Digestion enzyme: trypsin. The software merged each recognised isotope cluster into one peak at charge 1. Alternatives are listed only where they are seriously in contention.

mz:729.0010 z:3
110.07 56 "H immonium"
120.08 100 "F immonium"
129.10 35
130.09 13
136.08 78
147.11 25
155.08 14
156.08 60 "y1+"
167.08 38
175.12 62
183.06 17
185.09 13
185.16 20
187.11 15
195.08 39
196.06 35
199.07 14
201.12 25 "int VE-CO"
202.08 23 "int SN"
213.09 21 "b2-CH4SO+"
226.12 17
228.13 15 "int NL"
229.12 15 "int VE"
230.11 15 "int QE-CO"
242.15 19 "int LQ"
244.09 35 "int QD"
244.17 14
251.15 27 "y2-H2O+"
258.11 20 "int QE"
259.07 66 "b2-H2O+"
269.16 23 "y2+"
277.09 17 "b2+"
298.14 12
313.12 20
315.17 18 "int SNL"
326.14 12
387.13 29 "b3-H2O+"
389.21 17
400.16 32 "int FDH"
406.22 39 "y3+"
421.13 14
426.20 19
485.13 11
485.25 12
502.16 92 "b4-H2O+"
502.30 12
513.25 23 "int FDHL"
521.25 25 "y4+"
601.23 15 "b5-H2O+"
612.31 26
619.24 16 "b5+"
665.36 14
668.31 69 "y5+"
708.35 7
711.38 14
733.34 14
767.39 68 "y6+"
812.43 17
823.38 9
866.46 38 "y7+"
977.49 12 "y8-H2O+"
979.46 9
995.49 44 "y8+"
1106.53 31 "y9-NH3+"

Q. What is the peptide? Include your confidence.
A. EM(+15.99)QDVESNLQEVVFDHLH (confident, 99%)

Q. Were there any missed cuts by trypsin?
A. No missed sites.